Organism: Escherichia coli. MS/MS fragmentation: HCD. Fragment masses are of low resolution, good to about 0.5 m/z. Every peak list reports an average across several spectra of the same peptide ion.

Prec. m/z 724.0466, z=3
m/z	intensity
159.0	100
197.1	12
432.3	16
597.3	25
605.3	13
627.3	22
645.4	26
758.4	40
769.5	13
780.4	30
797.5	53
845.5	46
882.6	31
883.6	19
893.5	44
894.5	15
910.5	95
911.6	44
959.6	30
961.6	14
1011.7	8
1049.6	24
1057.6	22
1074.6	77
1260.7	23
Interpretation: QLNRN[Deamidated]GLLWDNSLNVDGIK
Confidence in the match: very likely
Lower-ranked matches: QLN[Deamidated]RNGLLWDNSLNVDGIK [long shot]
Mods: deamidation on N5
Elemental formula: C94H152N28O31
Intensity explained: 85%
Cleavages seen: 9 of 18
Protein: D-alanyl-D-alanine carboxypeptidase DacA (dacA, P0AEB2)
Protein positions: 224-242
Taxon: Escherichia coli
Assignments (top candidate): Imm-W (159.0), y(4) (432.3), b(10)-H2O 2+ (597.3), b(5) (627.3), y(6) (645.4), y(7) (758.4), a(7) (769.5), b(7)-NH3 (780.4), b(7) (797.5), y(8) (845.5), b(8)-NH3 (893.5), b(8)-NH3 M+1 (894.5), b(8) (910.5), b(8) M+1 (911.6), y(9) (959.6), y(10)-NH3 (1057.6), y(10) (1074.6), y(11) (1260.7)